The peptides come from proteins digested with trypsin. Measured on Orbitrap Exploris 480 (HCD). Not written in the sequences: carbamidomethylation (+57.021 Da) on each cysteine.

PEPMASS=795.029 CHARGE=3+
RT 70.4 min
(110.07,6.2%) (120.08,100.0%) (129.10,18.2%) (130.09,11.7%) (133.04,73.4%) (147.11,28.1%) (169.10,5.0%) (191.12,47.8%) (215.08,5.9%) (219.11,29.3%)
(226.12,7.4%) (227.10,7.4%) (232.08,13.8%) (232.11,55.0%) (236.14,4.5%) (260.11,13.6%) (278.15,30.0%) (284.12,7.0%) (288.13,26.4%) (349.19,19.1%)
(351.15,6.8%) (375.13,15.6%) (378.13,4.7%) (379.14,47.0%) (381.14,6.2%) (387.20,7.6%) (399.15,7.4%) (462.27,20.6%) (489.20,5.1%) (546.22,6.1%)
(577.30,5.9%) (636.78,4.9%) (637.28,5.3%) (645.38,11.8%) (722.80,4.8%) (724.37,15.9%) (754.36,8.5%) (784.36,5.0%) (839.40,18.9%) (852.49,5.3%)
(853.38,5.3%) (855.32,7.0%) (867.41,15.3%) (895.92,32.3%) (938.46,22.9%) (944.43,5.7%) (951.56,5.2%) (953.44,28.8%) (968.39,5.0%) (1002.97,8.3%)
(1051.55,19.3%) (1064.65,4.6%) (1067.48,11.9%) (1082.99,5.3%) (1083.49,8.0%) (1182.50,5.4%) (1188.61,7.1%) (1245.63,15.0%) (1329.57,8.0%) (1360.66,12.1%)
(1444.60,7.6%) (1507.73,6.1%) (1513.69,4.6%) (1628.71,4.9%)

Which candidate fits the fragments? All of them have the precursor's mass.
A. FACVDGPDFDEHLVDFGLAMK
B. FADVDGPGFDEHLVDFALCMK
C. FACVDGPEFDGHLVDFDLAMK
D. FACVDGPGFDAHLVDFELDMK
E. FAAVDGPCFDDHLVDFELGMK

C, namely FACVDGPEFDGHLVDFDLAMK. The b and y ion matches total 11 for A, 4 for B, 21 for C, 9 for D and 10 for E.

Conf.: confident, 99%
Fragment matches: 110.07 [imm(H)], 120.08 [imm(F)], 129.10 [y1-H2O], 130.09 [y1-NH3], 133.04 [imm(C(cam))], 147.11 [y1], 191.12 [a2], 219.11 [b2], 227.10 [int(PE)], 232.08 [int(AC)], 232.11 [int(CV-CO)], 260.11 [int(CV)], 278.15 [y2], 284.12 [int(GPE)], 349.19 [y3], 351.15 [a3], 375.13 [int(CVD)], 378.13 [int(DFD)], 379.14 [b3], 399.15 [int(DGPE)], 462.27 [y4], 489.20 [int(PEFD)], 546.22 [int(PEFDG)], 577.30 [y5], 724.37 [y6], 754.36 [y13²⁺], 839.40 [y7], 867.41 [y15²⁺], 895.92 [y16²⁺], 938.46 [y8], 944.43 [y17-H2O²⁺], 953.44 [y17²⁺], 1002.97 [y18²⁺], 1051.55 [y9], 1082.99 [y19²⁺], 1083.49 [y19²⁺ iso1], 1188.61 [y10], 1245.63 [y11], 1360.66 [y12], 1507.73 [y13]